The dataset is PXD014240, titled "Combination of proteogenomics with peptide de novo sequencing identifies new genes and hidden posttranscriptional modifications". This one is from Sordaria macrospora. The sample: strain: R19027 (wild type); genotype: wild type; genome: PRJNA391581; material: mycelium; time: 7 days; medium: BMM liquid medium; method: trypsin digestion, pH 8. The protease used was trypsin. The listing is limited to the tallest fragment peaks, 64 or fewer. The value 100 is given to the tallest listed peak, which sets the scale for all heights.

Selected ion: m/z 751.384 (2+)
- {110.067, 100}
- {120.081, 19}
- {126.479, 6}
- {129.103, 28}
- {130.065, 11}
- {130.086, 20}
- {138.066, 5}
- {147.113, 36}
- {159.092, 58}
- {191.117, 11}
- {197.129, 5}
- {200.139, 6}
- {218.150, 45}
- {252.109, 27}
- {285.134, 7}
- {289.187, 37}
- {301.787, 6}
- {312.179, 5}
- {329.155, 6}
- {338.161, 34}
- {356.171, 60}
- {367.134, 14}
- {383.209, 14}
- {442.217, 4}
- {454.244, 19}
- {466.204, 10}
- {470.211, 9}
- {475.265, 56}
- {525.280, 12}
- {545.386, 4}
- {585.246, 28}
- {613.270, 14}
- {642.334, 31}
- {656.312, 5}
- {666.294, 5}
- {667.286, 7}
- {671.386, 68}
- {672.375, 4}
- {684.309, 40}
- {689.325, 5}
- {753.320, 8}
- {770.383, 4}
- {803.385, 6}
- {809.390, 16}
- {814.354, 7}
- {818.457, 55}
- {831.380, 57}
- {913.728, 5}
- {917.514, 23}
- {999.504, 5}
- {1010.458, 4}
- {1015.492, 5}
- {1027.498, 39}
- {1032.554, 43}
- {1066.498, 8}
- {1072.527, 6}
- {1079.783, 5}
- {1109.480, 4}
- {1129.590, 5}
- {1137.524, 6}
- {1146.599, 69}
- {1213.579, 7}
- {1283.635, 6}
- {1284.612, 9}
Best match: AFHNDVFPVWAAK [99%]
PTMs: none | Molecular formula: C73H100N18O17 | Monoisotopic mass: 1500.7514 Da | Matched intensity: 82% | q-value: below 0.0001 | Organism: Sordaria macrospora | Precursor neutral mass: 1500.753 Da
Fragment assignments:
- y1, 147.113
- y2, 218.150
- y3, 289.187
- y4, 475.265
- y6, 671.386
- y7, 818.457
- y8, 917.514
- y9, 1032.554
- y10, 1146.599
- y11, 1283.635
- y11^2, 642.334
- b3, 356.171
- b4, 470.211
- b5, 585.246
- b6, 684.309
- b7, 831.380
- b9, 1027.498
- b10, 1213.579
- b11, 1284.612
- y1-H2O, 129.103
- y1-NH3, 130.086
- y2-H2O, 200.139
- b3-H2O, 338.161
- b6-H2O, 666.294
- b6-NH3, 667.286
- b7-NH3, 814.354
- b9-NH3, 1010.458
- a2, 191.117
- a4, 442.217
- a6, 656.312
- a7, 803.385
- a9, 999.504
- int(PV), 197.129
- int(HN), 252.109
- int(FH), 285.134
- int(HND), 367.134
- int(PVW), 383.209
- int(PVWA), 454.244
- int(HNDV), 466.204
- int(PVWAA), 525.280
- Imm-F, 120.081
- Imm-W, 159.092